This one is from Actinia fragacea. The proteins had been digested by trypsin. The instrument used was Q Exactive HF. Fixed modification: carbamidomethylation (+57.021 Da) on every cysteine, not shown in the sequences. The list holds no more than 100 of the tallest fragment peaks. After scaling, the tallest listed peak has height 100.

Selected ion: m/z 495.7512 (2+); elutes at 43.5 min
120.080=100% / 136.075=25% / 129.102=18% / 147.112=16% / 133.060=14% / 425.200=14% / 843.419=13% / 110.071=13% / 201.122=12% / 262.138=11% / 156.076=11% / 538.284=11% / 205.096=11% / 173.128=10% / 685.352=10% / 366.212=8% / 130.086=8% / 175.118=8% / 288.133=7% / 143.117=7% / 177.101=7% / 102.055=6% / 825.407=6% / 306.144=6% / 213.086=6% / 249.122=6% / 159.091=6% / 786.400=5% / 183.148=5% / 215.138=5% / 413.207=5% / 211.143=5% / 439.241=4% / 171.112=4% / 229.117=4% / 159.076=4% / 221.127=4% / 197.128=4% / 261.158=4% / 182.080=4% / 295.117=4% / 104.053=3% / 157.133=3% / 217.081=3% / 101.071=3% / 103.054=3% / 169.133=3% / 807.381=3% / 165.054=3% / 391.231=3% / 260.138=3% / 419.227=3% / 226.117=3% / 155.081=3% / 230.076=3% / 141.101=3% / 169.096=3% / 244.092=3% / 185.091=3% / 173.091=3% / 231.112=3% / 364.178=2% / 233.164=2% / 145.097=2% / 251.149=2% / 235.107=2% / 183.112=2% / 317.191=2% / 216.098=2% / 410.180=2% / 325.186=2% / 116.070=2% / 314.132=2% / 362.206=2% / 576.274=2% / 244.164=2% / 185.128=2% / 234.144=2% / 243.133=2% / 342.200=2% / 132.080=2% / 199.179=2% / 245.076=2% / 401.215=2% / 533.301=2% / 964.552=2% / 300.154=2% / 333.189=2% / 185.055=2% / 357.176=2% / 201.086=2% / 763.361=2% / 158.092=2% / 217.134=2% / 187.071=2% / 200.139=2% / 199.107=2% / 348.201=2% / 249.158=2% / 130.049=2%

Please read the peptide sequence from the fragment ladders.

The neutral mass is 989.488 Da for the 2+ precursor at m/z 495.7512.

y ladder, read from the C-terminal end, beginning with water plus a proton (19.018):
y1 147.112: +128.094 = K
y2 262.138: +115.026 = D
y3 425.200: +163.062 = Y
y4 538.284: +113.084 = L/I
y5 685.352: +147.068 = F
y6 786.400: +101.048 = T
y7 843.419: +57.019 = G
Taking the last y ion from MH+ leaves 147.08 = F

We read the b series from the N-terminus, starting from a proton (1.007):
b2 205.096: +204.089 = a gap that could be F + G
b3 306.144: +101.048 = T

FGTFLYDK is the matched peptide, and its calculated mass is 989.486 Da. Note that the steps do not separate L from I.

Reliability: almost certain
Fragment annotation:
y1: 147.112
y2: 262.138
y3: 425.200
y4: 538.284
y5: 685.352
y6: 786.400
y7: 843.419
b2: 205.096
b3: 306.144
y1-H2O: 129.102
y1-NH3: 130.086
y7-H2O: 825.407
y7-H2O 2+: 413.207
b3-H2O: 288.133
a2: 177.101
GT internal: 159.076
TF-CO internal: 221.127
TF-H2O internal: 231.112
FL-CO internal: 233.164
TF internal: 249.122
FL internal: 261.158
TFL internal: 362.206
GTFL internal: 419.227
imm. F: 120.080
imm. Y: 136.075